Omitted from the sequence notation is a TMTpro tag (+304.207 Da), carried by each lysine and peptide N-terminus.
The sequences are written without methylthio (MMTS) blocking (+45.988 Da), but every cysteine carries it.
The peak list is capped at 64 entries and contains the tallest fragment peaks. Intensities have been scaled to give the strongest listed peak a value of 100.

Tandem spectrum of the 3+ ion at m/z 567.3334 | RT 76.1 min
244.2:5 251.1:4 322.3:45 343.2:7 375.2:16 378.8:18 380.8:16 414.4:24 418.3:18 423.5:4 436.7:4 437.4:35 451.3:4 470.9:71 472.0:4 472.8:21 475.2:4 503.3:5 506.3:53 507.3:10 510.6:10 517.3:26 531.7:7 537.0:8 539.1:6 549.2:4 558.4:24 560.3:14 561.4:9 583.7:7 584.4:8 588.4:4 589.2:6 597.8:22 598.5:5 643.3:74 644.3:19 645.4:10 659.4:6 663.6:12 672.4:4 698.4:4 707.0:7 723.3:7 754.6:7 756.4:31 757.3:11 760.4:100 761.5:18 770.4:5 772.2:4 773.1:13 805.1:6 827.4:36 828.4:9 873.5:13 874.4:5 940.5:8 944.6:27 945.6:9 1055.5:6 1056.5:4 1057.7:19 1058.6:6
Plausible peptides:
- IVQDLALHMSLR	0.99
Precursor error: +0.5 ppm; Intensity explained: 79%; Source protein: Replication factor C subunit 1 (RFC1, P35251); Precursor neutral mass: 1698.978 Da; Order not shown by the fragments: L11-R12
Interpreted peaks: 322.3 y5(2+), 375.2 y3, 378.8 y6(2+), 380.8 b4(2+), 414.4 y7(2+), 418.3 b1, 437.4 b5(2+), 470.9 y8(2+), 472.8 b6(2+), 506.3 y4, 507.3 y4 iso1, 517.3 b2, 597.8 b8(2+), 643.3 y5, 644.3 y5 iso1, 663.6 b9(2+), 707.0 b10(2+), 756.4 y6, 757.3 y6 iso1, 760.4 b4, 761.5 b4 iso1, 827.4 y7, 828.4 y7 iso1, 873.5 b5, 874.4 b5 iso1, 940.5 y8, 944.6 b6, 945.6 b6 iso1, 1055.5 y9, 1056.5 y9 iso1, 1057.7 b7, 1058.6 b7 iso1

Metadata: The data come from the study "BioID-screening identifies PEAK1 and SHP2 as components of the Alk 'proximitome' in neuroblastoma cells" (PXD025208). The sample was obtained from Homo sapiens. Sample conditions: strain: neuroblastoma cell line expressing inducible ALK-BirA*; material: cells; extract: streptavidin pull-down of biotinylated proteins. Protein digestion was performed with trypsin. Note that the data were acquired on Orbitrap Fusion Lumos with CID fragmentation. MS2 resolution: low (0.5 m/z tolerance).